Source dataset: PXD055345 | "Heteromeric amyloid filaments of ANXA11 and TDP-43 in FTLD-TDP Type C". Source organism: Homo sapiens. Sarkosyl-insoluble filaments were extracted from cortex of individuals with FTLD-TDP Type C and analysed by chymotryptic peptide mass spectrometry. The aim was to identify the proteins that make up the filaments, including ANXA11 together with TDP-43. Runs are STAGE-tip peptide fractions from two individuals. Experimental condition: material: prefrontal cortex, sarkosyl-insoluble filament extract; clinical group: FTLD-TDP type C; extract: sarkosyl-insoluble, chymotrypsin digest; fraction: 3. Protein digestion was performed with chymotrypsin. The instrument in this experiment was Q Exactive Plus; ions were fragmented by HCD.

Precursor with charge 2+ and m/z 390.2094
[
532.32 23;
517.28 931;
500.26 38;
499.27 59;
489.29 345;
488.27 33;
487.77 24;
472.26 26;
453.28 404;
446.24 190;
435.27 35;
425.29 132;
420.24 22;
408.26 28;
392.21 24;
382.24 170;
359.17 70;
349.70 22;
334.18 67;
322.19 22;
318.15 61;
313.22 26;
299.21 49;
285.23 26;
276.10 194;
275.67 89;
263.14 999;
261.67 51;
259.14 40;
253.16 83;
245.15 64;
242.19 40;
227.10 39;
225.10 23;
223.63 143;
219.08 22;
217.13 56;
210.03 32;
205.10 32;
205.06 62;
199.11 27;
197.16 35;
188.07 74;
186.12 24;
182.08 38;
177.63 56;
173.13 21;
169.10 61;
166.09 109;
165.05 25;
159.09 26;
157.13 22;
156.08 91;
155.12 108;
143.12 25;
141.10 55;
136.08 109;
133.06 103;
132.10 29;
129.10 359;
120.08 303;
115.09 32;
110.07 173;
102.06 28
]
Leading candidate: KLGM[+15.9949]APF
Estimated probability: 99%
Mods: oxidation on M4
Intensity explained: 65%
Bond coverage: 5 of 6
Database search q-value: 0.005
Protein: NADH-ubiquinone oxidoreductase chain 2 (MT-ND2, P03891)
Position in protein: 105-111
Neutral mass: 778.404 Da
Peak labels: imm F 120.08, int(AP-CO) 141.10, y1 166.09, int(AP) 169.10, int(GM[+15.9949]) 205.06, int(M[+15.9949]A) 219.08, b4^2 223.63, b2 242.19, b5^2 259.14, y2 263.14, int(GM[+15.9949]A) 276.10, b3 299.21, int(LGM[+15.9949]) 318.15, y3 334.18, b4-CH4SO 382.24, b4 446.24, b5-CH4SO 453.28, a5 489.29, b5-H2O 499.27, b5-NH3 500.26, b5 517.28